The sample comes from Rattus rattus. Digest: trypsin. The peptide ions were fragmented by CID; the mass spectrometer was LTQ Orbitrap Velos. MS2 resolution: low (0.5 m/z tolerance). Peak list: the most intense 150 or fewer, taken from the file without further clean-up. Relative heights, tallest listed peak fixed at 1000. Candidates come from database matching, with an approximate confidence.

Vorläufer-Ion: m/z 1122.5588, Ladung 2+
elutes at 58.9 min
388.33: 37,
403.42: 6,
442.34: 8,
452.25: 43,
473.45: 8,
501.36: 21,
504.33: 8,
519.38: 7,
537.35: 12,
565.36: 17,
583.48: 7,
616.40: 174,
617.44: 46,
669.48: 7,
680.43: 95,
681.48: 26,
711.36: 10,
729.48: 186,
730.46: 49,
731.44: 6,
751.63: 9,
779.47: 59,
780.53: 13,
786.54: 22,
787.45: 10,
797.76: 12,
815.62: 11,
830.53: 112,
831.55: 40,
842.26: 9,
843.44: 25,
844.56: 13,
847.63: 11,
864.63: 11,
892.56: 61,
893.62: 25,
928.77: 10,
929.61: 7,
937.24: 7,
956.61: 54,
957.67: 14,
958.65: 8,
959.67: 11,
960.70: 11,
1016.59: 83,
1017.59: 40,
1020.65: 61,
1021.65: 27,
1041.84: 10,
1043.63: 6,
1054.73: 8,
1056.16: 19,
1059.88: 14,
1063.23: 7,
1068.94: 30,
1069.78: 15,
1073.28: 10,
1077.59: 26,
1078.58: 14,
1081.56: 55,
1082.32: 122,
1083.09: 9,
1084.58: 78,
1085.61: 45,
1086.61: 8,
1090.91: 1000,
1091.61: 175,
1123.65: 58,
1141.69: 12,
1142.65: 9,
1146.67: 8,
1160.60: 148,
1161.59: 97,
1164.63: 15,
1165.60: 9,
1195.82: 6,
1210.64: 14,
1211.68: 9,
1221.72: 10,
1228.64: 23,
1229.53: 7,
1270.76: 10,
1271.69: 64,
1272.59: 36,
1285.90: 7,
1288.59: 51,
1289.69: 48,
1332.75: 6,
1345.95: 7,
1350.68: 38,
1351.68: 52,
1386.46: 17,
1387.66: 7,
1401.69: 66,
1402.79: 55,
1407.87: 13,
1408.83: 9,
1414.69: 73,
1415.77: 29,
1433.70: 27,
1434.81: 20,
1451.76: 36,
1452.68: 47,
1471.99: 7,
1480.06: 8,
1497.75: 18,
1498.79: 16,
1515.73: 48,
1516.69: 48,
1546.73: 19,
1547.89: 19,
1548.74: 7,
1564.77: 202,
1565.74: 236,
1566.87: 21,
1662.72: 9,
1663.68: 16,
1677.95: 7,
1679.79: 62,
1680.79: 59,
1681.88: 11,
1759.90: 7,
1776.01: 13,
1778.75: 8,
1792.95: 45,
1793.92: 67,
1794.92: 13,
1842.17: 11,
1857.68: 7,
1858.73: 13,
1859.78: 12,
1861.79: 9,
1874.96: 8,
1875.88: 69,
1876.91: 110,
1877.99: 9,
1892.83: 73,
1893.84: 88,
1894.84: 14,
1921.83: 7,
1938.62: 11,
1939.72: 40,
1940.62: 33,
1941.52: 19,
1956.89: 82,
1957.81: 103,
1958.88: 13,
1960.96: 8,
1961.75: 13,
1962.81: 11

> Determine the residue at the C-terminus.
R, arginine.

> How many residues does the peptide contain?
Its length is 17 residues.

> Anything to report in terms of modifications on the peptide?
Yes; an iTRAQ 8-plex tag on the N-terminus and oxidation on M1.

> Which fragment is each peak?
y6+ = 729.48, y7+ = 830.53, y9+ = 1016.59, y11+ = 1160.60, y12+ = 1288.59, y13+ = 1401.69, y14+ = 1564.77, y15+ = 1679.79, y16+ = 1792.95, b1+ = 452.25, b3+ = 680.43, b4+ = 843.44, b5+ = 956.61, b6+ = 1084.58, b8+ = 1228.64, b10+ = 1414.69, b11+ = 1515.73, b15+ = 1956.89, y12-NH3+ = 1271.69, b3+ isotope = 681.48, y6+ isotope = 730.46, y7+ isotope = 831.55, b4+ isotope = 844.56, b5+ isotope = 957.67, y9+ isotope = 1017.59, y11+ isotope = 1161.59, b8+ isotope = 1229.53, y12-NH3+ isotope = 1272.59, y12+ isotope = 1289.69, y13+ isotope = 1402.79, b10+ isotope = 1415.77, b11+ isotope = 1516.69, y14+ isotope = 1565.74, y15+ isotope = 1680.79, b15+ isotope = 1957.81

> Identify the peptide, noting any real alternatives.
{"[+304.2054]-M[+15.9949]LDYLQGSGETPQTDIR": "confident"}

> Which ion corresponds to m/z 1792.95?
m/z 1792.95 represents y16+, namely the last 16 residues (LDYLQGSGETPQTDIR), charge 1+.

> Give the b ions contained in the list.
b1, b3, b4, b5, b6, b8, b10, b11 and b15.